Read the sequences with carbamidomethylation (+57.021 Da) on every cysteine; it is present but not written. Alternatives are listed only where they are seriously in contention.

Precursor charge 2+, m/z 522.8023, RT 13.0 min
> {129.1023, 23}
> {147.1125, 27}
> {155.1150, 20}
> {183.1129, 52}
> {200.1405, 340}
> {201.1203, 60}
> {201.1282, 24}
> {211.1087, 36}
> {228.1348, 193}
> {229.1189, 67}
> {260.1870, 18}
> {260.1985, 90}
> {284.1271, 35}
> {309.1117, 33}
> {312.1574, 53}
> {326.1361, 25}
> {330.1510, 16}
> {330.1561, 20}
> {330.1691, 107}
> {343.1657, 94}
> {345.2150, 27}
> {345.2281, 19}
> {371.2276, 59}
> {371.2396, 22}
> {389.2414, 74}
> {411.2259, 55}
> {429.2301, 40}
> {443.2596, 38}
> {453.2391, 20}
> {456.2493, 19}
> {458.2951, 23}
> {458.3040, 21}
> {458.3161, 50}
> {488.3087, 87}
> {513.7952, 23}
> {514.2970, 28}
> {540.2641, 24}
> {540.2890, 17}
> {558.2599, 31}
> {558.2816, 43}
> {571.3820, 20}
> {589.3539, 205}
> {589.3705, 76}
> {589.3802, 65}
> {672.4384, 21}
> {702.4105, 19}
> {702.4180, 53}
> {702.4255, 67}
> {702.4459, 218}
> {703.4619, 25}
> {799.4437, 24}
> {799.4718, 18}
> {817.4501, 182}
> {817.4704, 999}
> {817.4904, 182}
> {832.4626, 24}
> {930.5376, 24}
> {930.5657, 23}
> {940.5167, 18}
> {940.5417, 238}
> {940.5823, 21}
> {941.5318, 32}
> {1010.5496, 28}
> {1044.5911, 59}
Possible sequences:
* NLDITVELK (confidence 99%)
Formula: C46H81N11O16
Precursor error: +3.6 ppm
Backbone bonds with an ion: 8 of 8
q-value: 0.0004
Observed mass: 1043.590 Da
Peak labels:
mz,ion
817.4704,y7
200.1405,a2
702.4459,y6
589.3539,y5
228.1348,b2
330.1691,int(DIT)
343.1657,b3
260.1985,y2
488.3087,y4
389.2414,y3
229.1189,int(LD)
371.2276,y3-H2O
312.1574,int(DIT-H2O)
211.1087,b2-NH3
514.2970,prec-NH3(2+)
147.1125,y1
326.1361,b3-NH3
540.2641,b5-NH3
799.4437,y7-H2O
930.5376,y8
129.1023,y1-H2O
513.7952,prec-H2O(2+)
456.2493,b4

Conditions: The sample was prepared from Strongyloides stercoralis. Enzyme used for proteolysis: trypsin. MS/MS acquired on TripleTOF 5600.